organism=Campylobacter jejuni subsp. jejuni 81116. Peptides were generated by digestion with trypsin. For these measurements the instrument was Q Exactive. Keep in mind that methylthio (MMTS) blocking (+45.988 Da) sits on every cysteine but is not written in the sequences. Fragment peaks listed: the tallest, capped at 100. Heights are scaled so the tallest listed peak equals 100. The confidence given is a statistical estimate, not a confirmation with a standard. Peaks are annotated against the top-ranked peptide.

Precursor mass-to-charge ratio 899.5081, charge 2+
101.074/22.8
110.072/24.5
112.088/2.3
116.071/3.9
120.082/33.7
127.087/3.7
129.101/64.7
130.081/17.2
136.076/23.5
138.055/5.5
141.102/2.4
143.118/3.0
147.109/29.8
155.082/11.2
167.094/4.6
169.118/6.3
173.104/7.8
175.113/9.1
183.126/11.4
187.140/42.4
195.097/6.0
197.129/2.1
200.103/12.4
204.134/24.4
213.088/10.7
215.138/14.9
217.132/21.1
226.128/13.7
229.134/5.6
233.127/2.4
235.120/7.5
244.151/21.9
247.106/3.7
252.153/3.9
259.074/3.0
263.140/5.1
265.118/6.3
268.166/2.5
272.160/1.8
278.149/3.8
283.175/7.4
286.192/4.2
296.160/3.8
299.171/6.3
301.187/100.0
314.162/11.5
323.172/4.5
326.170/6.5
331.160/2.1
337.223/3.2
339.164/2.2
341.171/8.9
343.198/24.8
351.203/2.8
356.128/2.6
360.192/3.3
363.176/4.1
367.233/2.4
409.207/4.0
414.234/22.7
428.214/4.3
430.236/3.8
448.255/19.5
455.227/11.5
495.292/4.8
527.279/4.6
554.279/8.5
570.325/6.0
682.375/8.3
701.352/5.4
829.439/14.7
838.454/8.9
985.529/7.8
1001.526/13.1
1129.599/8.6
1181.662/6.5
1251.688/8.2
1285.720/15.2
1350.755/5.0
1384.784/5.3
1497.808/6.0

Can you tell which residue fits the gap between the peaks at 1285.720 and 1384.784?
The spacing comes out at 99.064. That corresponds to valine (V), residue mass 99.068.

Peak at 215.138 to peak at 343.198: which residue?
The residue mass of glutamine (Q) is 128.059, which matches the gap of 128.060.

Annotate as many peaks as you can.
204.134  y_2 +GK
301.187  y_3 +P
448.255  y_4 +F
1001.526  y_9
1285.720  y_12 +GVK
1384.784  y_13 +V
215.138  b_2 +TI
343.198  b_3 +Q
414.234  b_4 +A
570.325  b_6 +VG
1251.688  b_12
1350.755  b_13 +V
1497.808  b_14 +F
129.101  y_1-H2O
283.175  y_3-H2O
197.129  b_2-H2O
326.170  b_3-NH3
495.292  b_5-H2O
299.171  int QAV
554.279  int PDIEV
701.352  int PDIEVF
120.082  imm F

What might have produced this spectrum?
TIQAVGVKPDIEVFPGK, 99%

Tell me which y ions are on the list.
y2, y3, y4, y9, y12 and y13.